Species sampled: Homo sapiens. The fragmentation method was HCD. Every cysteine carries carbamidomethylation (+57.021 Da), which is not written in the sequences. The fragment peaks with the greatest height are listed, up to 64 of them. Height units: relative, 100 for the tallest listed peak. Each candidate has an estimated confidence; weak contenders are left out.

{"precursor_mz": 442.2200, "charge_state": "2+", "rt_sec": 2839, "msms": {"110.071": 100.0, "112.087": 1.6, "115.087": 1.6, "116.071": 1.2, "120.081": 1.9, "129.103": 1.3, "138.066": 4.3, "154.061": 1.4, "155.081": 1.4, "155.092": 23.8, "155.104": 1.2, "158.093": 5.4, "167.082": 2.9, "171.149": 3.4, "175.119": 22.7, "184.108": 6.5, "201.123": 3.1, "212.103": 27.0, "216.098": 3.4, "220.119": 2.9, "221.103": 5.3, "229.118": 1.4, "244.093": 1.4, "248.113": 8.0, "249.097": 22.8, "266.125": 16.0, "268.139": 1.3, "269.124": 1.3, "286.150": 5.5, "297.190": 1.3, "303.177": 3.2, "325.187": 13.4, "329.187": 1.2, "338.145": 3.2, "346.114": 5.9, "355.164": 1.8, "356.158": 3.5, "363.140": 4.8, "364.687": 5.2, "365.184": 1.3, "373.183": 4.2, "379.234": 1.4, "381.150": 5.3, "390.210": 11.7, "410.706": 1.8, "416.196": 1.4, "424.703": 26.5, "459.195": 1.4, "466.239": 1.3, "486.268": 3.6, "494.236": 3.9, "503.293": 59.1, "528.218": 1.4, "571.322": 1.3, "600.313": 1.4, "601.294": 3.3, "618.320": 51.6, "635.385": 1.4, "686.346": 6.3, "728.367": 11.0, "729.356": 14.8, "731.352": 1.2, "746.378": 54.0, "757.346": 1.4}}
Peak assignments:
- y1 +R, 175.12
- y2 +Q, 303.18
- y3 +S, 390.21
- y4 +L, 503.29
- y5 +D, 618.32
- y6 +Q, 746.38
- b2 +HQ, 266.13
- b3 +D, 381.15
- b4 +L, 494.24
- b6 2+ +SQ, 355.16
- y1-NH3, 158.09
- y2-NH3, 286.15
- y3-NH3, 373.18
- y4-NH3, 486.27
- y5-H2O, 600.31
- y5-NH3, 601.29
- y6-H2O, 728.37
- y6-NH3, 729.36
- y6-H2O 2+, 364.69
- b2-H2O, 248.11
- b2-NH3, 249.10
- b3-H2O, 363.14
- a4, 466.24
- int(LS), 201.12
- int(SQ), 216.10
- int(DL), 229.12
- int(QD), 244.09
- imm H, 110.07
- imm R-NH3, 112.09
Suggested sequence: HQDLSQR
Conf.: confident
PTMs: none | Chemical formula: C35H58N14O13 | Precursor mass error: -6.0 ppm | Cleavages seen: 6 of 6